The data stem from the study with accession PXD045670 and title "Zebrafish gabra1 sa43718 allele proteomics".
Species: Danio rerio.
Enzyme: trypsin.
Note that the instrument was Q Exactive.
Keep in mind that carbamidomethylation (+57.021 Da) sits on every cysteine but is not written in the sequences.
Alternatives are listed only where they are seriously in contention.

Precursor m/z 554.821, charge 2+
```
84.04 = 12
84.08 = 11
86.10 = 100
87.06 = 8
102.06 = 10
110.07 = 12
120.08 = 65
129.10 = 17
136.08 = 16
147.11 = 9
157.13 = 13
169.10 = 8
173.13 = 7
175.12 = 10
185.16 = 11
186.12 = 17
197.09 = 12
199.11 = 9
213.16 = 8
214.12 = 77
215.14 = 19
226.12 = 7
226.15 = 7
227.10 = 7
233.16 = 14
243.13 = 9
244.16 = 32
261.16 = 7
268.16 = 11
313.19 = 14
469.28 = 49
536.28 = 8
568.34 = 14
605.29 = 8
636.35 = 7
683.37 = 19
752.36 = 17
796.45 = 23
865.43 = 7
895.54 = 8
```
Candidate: VNVLDVPGAPK, probability 0.99
Mods: none | Elemental formula: C50H85N13O15 | Matched intensity: 62% | Bonds covered: 7 of 10 | Stretches of unproven order: V1-N2, P7-A9
Assignments: 147.11 = y1 | 244.16 = y2 | 469.28 = y5 | 568.34 = y6 | 683.37 = y7 | 796.45 = y8 | 214.12 = b2 | 313.19 = b3 | 129.10 = y1-H2O | 226.15 = y2-H2O | 197.09 = b2-NH3 | 186.12 = a2 | 169.10 = AP internal | 185.16 = VL-CO internal | 213.16 = VL internal | 226.12 = PGA internal | 84.08 = imm(K-NH3) | 86.10 = imm(L/I) | 87.06 = imm(N)